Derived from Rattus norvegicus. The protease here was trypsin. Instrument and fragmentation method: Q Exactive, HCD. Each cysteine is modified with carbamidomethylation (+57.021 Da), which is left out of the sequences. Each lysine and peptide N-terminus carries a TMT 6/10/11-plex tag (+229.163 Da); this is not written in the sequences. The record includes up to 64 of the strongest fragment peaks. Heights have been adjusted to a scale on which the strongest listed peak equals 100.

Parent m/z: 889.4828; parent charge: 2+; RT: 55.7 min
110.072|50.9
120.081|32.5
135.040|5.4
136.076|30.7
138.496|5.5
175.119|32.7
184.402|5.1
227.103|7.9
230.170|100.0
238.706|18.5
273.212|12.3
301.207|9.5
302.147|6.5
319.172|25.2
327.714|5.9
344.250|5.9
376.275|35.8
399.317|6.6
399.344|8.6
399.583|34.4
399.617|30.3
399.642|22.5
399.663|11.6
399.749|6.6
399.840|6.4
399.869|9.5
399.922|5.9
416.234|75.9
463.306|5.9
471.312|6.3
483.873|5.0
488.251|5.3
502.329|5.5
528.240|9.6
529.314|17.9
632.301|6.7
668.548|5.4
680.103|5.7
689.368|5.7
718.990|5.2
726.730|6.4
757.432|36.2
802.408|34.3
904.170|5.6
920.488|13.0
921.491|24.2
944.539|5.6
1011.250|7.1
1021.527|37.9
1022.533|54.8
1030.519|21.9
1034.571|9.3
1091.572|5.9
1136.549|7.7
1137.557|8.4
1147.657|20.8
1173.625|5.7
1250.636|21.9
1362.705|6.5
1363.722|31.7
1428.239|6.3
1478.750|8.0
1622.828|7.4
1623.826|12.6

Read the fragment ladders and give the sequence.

At charge 2+, a precursor m/z of 889.4828 gives a neutral mass of 1776.951 Da.

Take water plus a proton (19.018) as the start and read the y series from the C-terminus:
y1 175.119: +156.101 = R
y3 319.172: +144.053 = a mass that would fit G + S
y 632.301: +313.129 = unidentified residues
y 1021.527: +389.226 = unidentified residues
y 1136.549: +115.022 = D
y 1362.705: +226.156 = perhaps L/I + L/I
Remainder from the last y ion to MH+: 415.25 = a mass that would fit W, or S + V, after taking off the terminal +229.16

Reading from the N-terminal end, the b series starts at a proton (1.007):
b1 301.207: +300.200 = A with the terminal +229.16
b2 416.234: +115.027 = D
b3 529.314: +113.080 = L/I
b5 757.432: +228.118 = a mass that would fit D + L/I, or E + V
b6 920.488: +163.056 = Y

Joining the ladders at b 529.314 and y 1136.549: 113.10 = L/I
Joining the ladders at b 920.488 and y 632.301: 226.18 = perhaps L/I + L/I

Reading, N- to C-terminus: ADLLDY(226.18 Da)(313.129 Da)(144.053 Da)R (unresolved stretches are given as masses). Any L could be I.

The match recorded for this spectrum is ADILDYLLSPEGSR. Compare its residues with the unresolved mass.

226.18: LL, 226.168 by calculation
313.129: SPE, 313.127 by calculation
144.053: GS, 144.053 by calculation
The peptide's calculated mass is 1776.946 Da.

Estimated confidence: 0.99
Labelled peaks: 136.076 = Y immonium, 175.119 = y1, 230.170 = tag ion, 273.212 = a1, 301.207 = b1, 302.147 = y3-NH3, 319.172 = y3, 416.234 = b2, 528.240 = y5-NH3, 529.314 = b3, 632.301 = y6, 757.432 = b5, 920.488 = b6, 1021.527 = y9, 1136.549 = y10, 1137.557 = y10 iso1, 1362.705 = y12